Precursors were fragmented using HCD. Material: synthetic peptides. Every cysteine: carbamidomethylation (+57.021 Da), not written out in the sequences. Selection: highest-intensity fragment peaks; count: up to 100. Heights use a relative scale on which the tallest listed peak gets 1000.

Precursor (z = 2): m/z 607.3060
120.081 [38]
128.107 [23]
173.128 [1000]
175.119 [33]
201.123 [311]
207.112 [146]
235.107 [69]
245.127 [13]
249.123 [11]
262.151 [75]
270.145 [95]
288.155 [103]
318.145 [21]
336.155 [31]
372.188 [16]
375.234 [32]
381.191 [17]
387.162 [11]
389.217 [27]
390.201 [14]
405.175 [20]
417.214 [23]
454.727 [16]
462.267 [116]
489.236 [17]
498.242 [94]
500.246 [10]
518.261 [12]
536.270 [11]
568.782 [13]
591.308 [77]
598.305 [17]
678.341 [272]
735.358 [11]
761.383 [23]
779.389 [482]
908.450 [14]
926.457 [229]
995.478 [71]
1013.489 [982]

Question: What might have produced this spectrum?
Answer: SISFTSESISR
Confidence in the match: 99%

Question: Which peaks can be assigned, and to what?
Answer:
120.081  F immonium
173.128  a2
175.119  y1
201.123  b2
207.112  internal SF-CO
235.107  internal SF
245.127  y2-NH3
249.123  internal FT
262.151  y2
270.145  b3-H2O
288.155  b3
318.145  internal SFT-H2O
336.155  internal SFT
375.234  y3
381.191  y7-H2O++
390.201  y7++
417.214  b4-H2O
454.727  y8-H2O++
462.267  y4
498.242  y9-H2O++
518.261  b5-H2O
536.270  b5
591.308  y5
598.305  precursor-H2O++
678.341  y6
761.383  y7-H2O
779.389  y7
908.450  y8-H2O
926.457  y8
995.478  y9-H2O
1013.489  y9

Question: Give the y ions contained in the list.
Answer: y1, y2, y3, y4, y5, y6, y7, y8 and y9.

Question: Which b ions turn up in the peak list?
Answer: b2, b3 and b5.